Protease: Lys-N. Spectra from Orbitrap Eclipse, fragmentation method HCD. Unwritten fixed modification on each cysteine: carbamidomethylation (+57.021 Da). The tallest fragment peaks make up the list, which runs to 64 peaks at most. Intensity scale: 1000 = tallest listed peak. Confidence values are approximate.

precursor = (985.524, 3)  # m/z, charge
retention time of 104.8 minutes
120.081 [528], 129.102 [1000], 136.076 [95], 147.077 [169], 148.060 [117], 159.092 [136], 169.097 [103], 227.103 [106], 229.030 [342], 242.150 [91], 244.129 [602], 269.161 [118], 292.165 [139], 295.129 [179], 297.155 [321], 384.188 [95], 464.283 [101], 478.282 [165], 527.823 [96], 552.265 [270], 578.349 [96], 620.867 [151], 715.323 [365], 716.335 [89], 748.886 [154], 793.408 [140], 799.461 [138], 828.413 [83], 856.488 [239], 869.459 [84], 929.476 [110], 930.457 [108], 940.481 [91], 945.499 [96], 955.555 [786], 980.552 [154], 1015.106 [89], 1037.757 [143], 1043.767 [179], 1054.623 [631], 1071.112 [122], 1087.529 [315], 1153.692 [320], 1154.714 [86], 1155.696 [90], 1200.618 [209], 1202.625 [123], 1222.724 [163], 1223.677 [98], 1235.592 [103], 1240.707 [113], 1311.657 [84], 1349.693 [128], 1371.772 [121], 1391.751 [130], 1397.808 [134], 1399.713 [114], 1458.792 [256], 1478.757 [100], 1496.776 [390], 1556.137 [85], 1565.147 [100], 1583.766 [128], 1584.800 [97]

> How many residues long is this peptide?
28 amino acid residues.

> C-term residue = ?
That is glutamate (E).

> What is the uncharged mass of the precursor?
First m/z − 1.00728, then × 3: 2953.550 Da.

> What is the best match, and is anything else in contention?
- KISALQSAGVVVSMSPAQLGTTIYKEFE	0.99

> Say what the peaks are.
120.081 Imm-F
136.076 Imm-Y
148.060 y_1
169.097 internal-PA
242.150 internal-LQ
292.165 internal-YK
295.129 y_2
297.155 internal-PAQ
384.188 internal-SPAQ
478.282 b_10++
527.823 b_11++
552.265 y_4
620.867 b_13++
715.323 y_5
748.886 y_13++
799.461 b_8
828.413 y_6
856.488 b_9
869.459 b_18-NH3++
929.476 y_7
955.555 b_10
1054.623 b_11
1087.529 y_9
1153.692 b_12
1200.618 y_10
1222.724 b_13-H2O
1223.677 b_13-NH3
1240.707 b_13
1311.657 y_11-NH3
1371.772 b_14
1399.713 y_12
1458.792 b_15
1478.757 y_13-H2O
1496.776 y_13

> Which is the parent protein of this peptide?
Succinate--CoA ligase [ADP/GDP-forming] subunit alpha, mitochondrial (SUCLG1, P53597), residues 314 to 341.

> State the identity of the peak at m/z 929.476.
That peak, m/z 929.476, is y_7: the last 7 residues (TIYKEFE), charge 1+.